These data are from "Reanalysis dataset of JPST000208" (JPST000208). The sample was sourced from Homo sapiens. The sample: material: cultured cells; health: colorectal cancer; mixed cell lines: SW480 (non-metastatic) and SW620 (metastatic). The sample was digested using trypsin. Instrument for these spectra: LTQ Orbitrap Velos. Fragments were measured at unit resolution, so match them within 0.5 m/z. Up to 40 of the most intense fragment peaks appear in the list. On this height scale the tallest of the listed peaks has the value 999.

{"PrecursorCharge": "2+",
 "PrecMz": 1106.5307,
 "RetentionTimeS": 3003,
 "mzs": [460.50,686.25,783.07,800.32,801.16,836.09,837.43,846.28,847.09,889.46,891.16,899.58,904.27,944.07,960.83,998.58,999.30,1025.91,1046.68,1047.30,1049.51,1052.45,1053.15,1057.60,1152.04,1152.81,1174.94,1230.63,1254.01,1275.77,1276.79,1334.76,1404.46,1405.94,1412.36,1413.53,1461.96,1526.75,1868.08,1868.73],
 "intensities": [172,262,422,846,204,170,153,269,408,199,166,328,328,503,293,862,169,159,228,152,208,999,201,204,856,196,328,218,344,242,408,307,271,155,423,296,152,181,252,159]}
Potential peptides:
1. YEIDTGEETKFVNPEDVAR	99%
Modified residues: none | Chemical formula: C96H146N24O36 | Monoisotopic mass: 2211.0332 Da | Precursor mass error: +6.2 ppm | Matched intensity: 29% | Bond coverage: 10 of 18 | From protein: Heat shock 70 kDa protein 14 (HSPA14, Q0VDF9) | Residues: 100-118 | Taxon: Homo sapiens
Peak annotations: 460.50 is y4, 686.25 is y6, 800.32 is y7, 801.16 is y7 iso1, 899.58 is y8, 904.27 is y16++, 960.83 is y17++, 1046.68 is y9, 1174.94 is y10, 1275.77 is y11, 1526.75 is b13, 1868.08 is b16